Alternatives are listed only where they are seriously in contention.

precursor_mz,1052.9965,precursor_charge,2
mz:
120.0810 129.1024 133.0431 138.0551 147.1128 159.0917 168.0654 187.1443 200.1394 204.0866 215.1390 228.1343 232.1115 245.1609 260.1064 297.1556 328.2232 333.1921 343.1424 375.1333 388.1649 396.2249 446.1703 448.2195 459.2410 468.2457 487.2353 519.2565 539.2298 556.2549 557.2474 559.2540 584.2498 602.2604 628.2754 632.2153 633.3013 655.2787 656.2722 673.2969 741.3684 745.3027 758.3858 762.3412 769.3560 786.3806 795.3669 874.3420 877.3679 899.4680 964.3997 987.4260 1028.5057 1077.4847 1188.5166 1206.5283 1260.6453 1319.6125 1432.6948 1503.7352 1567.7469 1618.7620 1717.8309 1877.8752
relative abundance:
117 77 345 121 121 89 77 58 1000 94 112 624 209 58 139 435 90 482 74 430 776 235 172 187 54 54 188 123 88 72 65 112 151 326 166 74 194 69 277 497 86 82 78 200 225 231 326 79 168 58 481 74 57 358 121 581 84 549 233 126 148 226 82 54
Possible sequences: {"[+57.0215]-GLC[+57.0215]VDALIELSDENADWK": 0.40}
Neutral mass: 2103.978 Da
Annotation: [(200.1394, "a2"), (388.1649, "b3"), (228.1343, "b2"), (1206.5283, "y10"), (1319.6125, "y11"), (673.2969, "b6"), (333.1921, "y2"), (964.3997, "y8"), (375.1333, "int C[+57.0215]VD"), (1077.4847, "y9"), (133.0431, "immonium C(cam)"), (602.2604, "b5"), (1432.6948, "y12"), (786.3806, "b7"), (1618.7620, "y14"), (232.1115, "int C[+57.0215]V-CO"), (762.3412, "y6"), (633.3013, "y5"), (487.2353, "b4"), (448.2195, "y3"), (446.1703, "int C[+57.0215]VDA"), (877.3679, "y7"), (584.2498, "b5-H2O"), (260.1064, "int C[+57.0215]V"), (1503.7352, "y13"), (519.2565, "y4"), (147.1128, "y1"), (1188.5166, "y10-H2O"), (159.0917, "immonium W"), (1717.8309, "y15"), (758.3858, "a7"), (129.1024, "y1-H2O"), (899.4680, "b8"), (1028.5057, "b9"), (1877.8752, "y16"), (459.2410, "a4")]

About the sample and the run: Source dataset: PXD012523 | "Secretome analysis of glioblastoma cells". Sample: Homo sapiens. Sample details: strain: LN308 glioblastoma cell line; material: conditioned medium (secretome); medium: serum-free DMEM; extract: ethanol-precipitated proteins, tryptic digest. Digestion of the proteins employed trypsin. MS2 spectra: HCD, acquired on Q Exactive.